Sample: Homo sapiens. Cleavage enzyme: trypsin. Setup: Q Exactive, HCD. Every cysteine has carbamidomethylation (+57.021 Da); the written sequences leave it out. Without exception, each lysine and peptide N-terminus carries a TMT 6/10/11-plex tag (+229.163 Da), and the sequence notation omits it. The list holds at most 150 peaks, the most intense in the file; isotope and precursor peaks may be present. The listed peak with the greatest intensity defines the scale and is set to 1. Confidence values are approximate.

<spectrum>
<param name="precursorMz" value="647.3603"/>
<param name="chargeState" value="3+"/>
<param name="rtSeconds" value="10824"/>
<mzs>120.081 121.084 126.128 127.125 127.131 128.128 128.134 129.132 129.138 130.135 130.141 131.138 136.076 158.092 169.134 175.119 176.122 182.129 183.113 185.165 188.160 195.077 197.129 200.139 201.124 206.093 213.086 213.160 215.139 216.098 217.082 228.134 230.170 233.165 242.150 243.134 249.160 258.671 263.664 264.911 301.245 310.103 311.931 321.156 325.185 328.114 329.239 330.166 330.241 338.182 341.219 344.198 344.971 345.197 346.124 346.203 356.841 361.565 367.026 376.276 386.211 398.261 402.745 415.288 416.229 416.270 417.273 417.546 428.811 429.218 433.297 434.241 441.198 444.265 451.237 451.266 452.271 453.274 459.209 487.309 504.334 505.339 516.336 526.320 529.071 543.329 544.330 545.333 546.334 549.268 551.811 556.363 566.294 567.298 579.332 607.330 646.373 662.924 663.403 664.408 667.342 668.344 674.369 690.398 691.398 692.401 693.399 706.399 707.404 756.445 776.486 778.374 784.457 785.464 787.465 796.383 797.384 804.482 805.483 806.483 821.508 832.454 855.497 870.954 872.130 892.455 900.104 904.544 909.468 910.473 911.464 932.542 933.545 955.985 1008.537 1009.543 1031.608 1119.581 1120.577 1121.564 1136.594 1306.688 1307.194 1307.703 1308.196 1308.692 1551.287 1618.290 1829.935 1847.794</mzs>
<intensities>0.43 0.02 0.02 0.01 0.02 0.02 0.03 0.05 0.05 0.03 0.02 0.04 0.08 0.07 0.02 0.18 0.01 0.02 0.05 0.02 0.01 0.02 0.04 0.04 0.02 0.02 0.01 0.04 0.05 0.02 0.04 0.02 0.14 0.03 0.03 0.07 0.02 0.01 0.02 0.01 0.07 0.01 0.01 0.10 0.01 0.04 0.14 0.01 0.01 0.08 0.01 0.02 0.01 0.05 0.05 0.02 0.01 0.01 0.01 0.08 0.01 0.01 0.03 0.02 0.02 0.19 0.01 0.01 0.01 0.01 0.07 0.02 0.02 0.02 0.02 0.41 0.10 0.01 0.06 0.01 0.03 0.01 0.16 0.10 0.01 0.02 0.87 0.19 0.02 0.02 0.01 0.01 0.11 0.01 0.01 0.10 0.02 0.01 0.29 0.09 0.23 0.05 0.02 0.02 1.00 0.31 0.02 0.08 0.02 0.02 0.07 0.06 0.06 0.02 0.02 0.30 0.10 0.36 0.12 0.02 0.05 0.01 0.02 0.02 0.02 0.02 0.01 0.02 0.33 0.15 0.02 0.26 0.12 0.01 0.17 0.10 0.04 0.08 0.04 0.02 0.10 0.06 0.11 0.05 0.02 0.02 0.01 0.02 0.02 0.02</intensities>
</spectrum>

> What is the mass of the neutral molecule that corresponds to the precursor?
The value is 1939.059 Da, the product of (m/z − 1.00728) and 3.

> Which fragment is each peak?
175.119  y1
338.182  y2
451.266  y3
566.294  y4
667.342  y5
796.383  y6
909.468  y7
1008.537  y8
1136.594  y9
329.239  b1
416.270  b2
544.330  b3
691.398  b4
804.482  b5
932.542  b6
1031.608  b7
158.092  y1-NH3
321.156  y2-NH3
434.241  y3-NH3
549.268  y4-NH3
778.374  y6-H2O
398.261  b2-H2O
526.320  b3-H2O
674.369  b4-NH3
301.245  a1
516.336  a3
663.403  a4
776.486  a5
904.544  a6
185.165  internal VL-CO
200.139  internal QV-CO
213.160  internal VL
215.139  internal LE-CO
216.098  internal SQ
217.082  internal TD
228.134  internal QV
242.150  internal LQ
243.134  internal LE
328.114  internal ETD-H2O
330.166  internal TDL
341.219  internal LQV
346.124  internal ETD
459.209  internal LETD
120.081  imm(F)
136.076  imm(Y)
230.170  cleaved tag
126.128  reporter ion
127.125  reporter ion
127.131  reporter ion
128.128  reporter ion
128.134  reporter ion
129.132  reporter ion
129.138  reporter ion
130.135  reporter ion
130.141  reporter ion
131.138  reporter ion
121.084  imm(F) isotope
176.122  y1 isotope
330.241  b1 isotope
417.273  b2 isotope
452.271  y3 isotope
453.274  y3 2nd isotope
545.333  b3 isotope
546.334  b3 2nd isotope
567.298  y4 isotope
664.408  a4 isotope
668.344  y5 isotope
692.401  b4 isotope
693.399  b4 2nd isotope
797.384  y6 isotope
805.483  b5 isotope
806.483  b5 2nd isotope
910.473  y7 isotope
933.545  b6 isotope
1009.543  y8 isotope

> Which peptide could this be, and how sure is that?
VSQFLQVLETDLYR
Posterior probability: 99%

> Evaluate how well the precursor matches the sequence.
The mass error is -1.4 ppm, as the calculated m/z is 647.3612.